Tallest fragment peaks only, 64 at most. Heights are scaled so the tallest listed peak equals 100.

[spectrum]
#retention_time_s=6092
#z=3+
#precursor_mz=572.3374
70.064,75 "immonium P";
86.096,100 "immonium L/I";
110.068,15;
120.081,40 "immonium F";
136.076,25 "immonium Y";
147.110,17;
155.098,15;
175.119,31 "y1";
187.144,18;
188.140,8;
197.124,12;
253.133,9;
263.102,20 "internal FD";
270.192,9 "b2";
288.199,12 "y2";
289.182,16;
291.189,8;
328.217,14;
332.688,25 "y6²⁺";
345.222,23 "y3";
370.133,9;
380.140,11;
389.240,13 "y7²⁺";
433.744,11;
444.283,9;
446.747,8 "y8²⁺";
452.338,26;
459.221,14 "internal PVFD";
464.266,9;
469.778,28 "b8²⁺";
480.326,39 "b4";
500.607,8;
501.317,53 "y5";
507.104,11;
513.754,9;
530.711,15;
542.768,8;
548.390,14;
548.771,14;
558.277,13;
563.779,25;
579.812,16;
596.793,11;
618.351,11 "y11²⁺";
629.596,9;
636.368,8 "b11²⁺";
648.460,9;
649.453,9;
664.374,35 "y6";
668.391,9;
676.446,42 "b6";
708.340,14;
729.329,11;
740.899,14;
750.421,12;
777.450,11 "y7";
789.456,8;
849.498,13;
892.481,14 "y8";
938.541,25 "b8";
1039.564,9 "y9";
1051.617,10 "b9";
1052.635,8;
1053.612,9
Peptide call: RIPIPVFDLYGVGLR
ID confidence: 0.99
Modifications: none
Calculated monoisotopic mass: 1713.9930 Da
Precursor error: -1.5 ppm
Intensity explained: 59%
Backbone bonds with an ion: 11 of 14
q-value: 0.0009

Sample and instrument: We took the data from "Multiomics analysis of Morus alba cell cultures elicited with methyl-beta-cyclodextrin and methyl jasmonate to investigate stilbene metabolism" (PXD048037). In terms of species, the sample is from Morus alba. Sample conditions: material: suspension culture cells; extract: total protein, phenol extraction, tryptic digest. Protein cleavage by trypsin. How were the spectra acquired? On 6550 iFunnel Q-TOF LC/MS, using CID.